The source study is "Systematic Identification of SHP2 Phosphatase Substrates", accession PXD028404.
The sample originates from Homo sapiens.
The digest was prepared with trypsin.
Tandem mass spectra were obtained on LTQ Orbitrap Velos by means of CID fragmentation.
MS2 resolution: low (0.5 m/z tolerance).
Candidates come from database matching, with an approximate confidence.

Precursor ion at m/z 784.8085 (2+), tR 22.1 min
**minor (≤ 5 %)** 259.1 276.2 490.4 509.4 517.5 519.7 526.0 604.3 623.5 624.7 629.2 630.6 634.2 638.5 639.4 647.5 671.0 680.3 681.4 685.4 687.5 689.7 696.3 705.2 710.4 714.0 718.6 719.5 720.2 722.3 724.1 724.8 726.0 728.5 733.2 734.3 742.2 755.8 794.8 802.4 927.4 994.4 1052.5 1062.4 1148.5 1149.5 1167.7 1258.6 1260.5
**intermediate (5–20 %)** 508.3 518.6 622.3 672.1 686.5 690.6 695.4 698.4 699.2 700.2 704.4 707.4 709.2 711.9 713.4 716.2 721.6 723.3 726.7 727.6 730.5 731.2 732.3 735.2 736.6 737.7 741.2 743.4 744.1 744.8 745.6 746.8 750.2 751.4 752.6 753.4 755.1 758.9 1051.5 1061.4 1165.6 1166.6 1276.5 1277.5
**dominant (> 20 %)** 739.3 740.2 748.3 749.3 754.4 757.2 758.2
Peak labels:
508.3 → y(4)
622.3 → y(5) +N
994.4 → y(7) +Y(+79.97)E
1051.5 → y(8) +G
1165.6 → y(9) +N
276.2 → b(2) +M(+15.99)Q
1061.4 → b(8)
1148.5 → y(9)-NH3
1276.5 → y(10)-NH3
259.1 → b(2)-NH3
509.4 → y(4) iso1
1052.5 → y(8) iso1
1062.4 → b(8) iso1
1277.5 → y(10)-NH3 iso1
Match: M(+15.99)QQNGY(+79.97)ENPTYK (fairly high, 90%)
PTMs: oxidation on M1 and phosphorylation on Y6
Formula: C63H94N17O26PS
Calculated mass: 1567.6014 Da
Error: +0.7 ppm
Protein match: Amyloid-beta precursor protein (APP, P05067)